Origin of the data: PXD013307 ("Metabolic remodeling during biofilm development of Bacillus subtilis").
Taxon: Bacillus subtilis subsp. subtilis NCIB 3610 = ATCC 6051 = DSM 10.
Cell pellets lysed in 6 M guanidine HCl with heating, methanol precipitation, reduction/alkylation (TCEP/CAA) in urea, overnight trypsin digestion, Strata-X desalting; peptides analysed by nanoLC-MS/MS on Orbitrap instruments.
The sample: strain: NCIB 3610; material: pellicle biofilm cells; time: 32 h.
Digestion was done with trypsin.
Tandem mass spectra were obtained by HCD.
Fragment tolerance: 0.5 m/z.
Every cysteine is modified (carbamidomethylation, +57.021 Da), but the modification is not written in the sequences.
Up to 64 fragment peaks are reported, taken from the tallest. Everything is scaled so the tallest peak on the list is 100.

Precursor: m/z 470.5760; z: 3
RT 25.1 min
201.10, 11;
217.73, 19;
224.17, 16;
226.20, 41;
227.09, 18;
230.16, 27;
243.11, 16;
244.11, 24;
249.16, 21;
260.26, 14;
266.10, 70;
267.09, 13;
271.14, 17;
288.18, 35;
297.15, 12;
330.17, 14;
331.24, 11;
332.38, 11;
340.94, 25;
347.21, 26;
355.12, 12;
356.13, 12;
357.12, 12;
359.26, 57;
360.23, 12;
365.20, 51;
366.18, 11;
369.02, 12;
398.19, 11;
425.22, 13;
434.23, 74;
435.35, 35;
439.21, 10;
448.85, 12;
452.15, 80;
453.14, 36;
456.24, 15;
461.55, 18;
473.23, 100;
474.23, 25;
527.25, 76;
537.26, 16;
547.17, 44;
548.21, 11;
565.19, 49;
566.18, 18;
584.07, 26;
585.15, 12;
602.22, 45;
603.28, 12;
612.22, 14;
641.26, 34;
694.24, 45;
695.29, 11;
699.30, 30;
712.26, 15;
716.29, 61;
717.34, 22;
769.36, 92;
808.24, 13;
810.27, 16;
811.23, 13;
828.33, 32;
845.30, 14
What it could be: {"HQVSLENENALR": "99%"}
Modified residues: none | Theoretical neutral mass: 1408.7059 Da | Bonds covered: 9 of 11 | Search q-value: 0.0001 | From protein: Phosphatase YwpJ (ywpJ, P94592) | Location: 17-28 | Neutral mass: 1408.706 Da | Stretches of unproven order: H1-Q2, L11-R12
Fragment ions:
201.10, 11 = none;
217.73, 19 = none;
224.17, 16 = none;
226.20, 41 = none;
227.09, 18 = none;
230.16, 27 = none;
243.11, 16 = none;
244.11, 24 = none;
249.16, 21 = none;
260.26, 14 = none;
266.10, 70 = b2+;
267.09, 13 = none;
271.14, 17 = y2-NH3+;
288.18, 35 = y2+;
297.15, 12 = none;
330.17, 14 = none;
331.24, 11 = none;
332.38, 11 = none;
340.94, 25 = none;
347.21, 26 = none;
355.12, 12 = none;
356.13, 12 = none;
357.12, 12 = none;
359.26, 57 = y3+;
360.23, 12 = y3+ isotope;
365.20, 51 = b3+;
366.18, 11 = b3+ isotope;
369.02, 12 = none;
398.19, 11 = none;
425.22, 13 = none;
434.23, 74 = none;
435.35, 35 = none;
439.21, 10 = none;
448.85, 12 = none;
452.15, 80 = b4+;
453.14, 36 = none;
456.24, 15 = y4-NH3+;
461.55, 18 = none;
473.23, 100 = y4+;
474.23, 25 = y4+ isotope;
527.25, 76 = none;
537.26, 16 = a5+;
547.17, 44 = none;
548.21, 11 = none;
565.19, 49 = b5+;
566.18, 18 = b5+ isotope;
584.07, 26 = none;
585.15, 12 = none;
602.22, 45 = y5+;
603.28, 12 = y5+ isotope;
612.22, 14 = none;
641.26, 34 = none;
694.24, 45 = b6+;
695.29, 11 = b6+ isotope;
699.30, 30 = none;
712.26, 15 = none;
716.29, 61 = y6+;
717.34, 22 = y6+ isotope;
769.36, 92 = none;
808.24, 13 = none;
810.27, 16 = none;
811.23, 13 = none;
828.33, 32 = none;
845.30, 14 = y7+